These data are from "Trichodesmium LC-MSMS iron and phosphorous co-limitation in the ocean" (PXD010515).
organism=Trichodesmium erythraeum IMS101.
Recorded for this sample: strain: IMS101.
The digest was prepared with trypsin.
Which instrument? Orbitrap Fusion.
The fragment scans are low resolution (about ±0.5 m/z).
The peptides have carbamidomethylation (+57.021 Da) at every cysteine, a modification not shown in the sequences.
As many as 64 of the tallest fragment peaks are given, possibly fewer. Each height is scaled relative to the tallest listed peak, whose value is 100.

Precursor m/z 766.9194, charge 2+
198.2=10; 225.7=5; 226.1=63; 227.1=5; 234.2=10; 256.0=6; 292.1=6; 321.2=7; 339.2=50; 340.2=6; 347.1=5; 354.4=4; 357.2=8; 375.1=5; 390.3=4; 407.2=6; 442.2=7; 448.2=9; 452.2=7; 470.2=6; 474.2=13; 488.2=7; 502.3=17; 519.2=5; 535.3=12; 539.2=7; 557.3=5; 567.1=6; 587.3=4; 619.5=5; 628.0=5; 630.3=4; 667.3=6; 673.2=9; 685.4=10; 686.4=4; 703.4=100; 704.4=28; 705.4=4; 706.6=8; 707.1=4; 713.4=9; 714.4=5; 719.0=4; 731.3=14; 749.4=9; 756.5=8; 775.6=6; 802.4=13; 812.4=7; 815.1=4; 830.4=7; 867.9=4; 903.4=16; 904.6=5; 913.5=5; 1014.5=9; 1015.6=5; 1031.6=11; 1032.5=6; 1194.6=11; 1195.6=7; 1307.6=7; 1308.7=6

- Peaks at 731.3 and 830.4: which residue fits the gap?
  The observed gap, 99.1, agrees with the residue mass of valine (V), 99.1.

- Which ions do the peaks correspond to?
  703.4 -> y7, 226.1 -> b2, 339.2 -> b3, 704.4 -> y7+i, 502.3 -> b4, 903.4 -> y9, 731.3 -> b6, 474.2 -> a4, 802.4 -> y8, 535.3 -> y5, 1194.6 -> y11, 1031.6 -> y10, 685.4 -> y7-18, 234.2 -> y2, 198.2 -> a2, 448.2 -> y4, 1014.5 -> y10-17, 713.4 -> b6-18, 452.2 -> y9(2+), 321.2 -> b3-18, 812.4 -> b7-18, 1307.6 -> y12, 830.4 -> b7, 1195.6 -> y11+i, 1308.7 -> y12+i, 1032.5 -> y10+i, 1015.6 -> y10-17+i, 347.1 -> y3, 904.6 -> y9+i, 630.3 -> b5

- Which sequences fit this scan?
    PQLYQTVPASTISK, secure

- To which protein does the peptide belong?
  Phycobiliprotein ApcE (Tery_2210, Q112Y5), residues 14 to 27; it is shared, with other genes numbering 1.

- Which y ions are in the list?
  y2, y3, y4, y5, y7, y8, y9, y10, y11 and y12.

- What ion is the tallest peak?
  m/z 703.4 is due to y7, that is, the last 7 residues (PASTISK), charge 1+.